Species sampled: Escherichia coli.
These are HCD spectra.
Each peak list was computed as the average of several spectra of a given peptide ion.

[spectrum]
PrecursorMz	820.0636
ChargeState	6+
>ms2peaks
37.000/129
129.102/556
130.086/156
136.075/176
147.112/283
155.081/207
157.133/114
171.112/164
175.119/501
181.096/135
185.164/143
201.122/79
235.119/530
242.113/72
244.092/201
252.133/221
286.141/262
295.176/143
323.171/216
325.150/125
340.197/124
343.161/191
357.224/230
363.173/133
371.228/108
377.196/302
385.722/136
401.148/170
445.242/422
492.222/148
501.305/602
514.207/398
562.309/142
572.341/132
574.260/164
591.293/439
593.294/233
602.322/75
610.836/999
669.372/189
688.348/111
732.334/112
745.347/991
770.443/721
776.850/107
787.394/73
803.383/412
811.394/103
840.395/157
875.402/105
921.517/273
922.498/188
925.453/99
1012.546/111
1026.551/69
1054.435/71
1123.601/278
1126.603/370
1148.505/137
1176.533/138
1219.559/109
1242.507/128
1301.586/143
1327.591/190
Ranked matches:
#1 PHQHQSPLHDSSEAKPGMDSLAPEDGSHRPAAEPTPPGAQPTAPGSLK: uncertain
Peaks accounted for: y1-H2O 129.102 | y1-NH3 130.086 | y1 147.112 | b2 235.119 | b4-NH3++ 242.113 | internal PPG 252.133 | internal PPGA 323.171 | b3 363.173 | y8++ 385.722 | internal PGMD 401.148 | y5 501.305 | y12++ 562.309 | y6 572.341 | y13-NH3++ 602.322 | y13++ 610.836 | b13-NH3++ 732.334 | y8 770.443 | b15++ 840.395 | b8 925.453 | y11 1026.551 | y12 1123.601